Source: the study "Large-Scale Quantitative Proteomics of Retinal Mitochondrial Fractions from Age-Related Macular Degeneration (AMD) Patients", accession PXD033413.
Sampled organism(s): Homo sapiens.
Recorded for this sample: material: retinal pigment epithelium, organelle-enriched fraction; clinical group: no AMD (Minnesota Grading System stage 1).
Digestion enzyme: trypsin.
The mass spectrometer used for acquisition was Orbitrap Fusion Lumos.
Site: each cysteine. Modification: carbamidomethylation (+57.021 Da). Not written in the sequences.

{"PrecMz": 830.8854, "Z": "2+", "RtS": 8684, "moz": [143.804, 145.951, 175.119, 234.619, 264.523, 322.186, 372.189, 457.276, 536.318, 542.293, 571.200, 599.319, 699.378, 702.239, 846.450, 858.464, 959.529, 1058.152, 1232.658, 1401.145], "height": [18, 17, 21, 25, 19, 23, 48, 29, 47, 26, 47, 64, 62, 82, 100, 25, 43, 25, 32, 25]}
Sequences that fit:
* (pyro)-QTEDNMLFYTIFR (prob. 99%)
PTMs: cyclisation to pyroglutamate on the N-terminus | Chemical formula: C76H109N17O23S | Explained intensity: 55% | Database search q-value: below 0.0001
What each peak is: 175.119 is y1, 322.186 is y2, 536.318 is y4, 571.200 is b5, 699.378 is y5, 702.239 is b6, 846.450 is y6, 959.529 is y7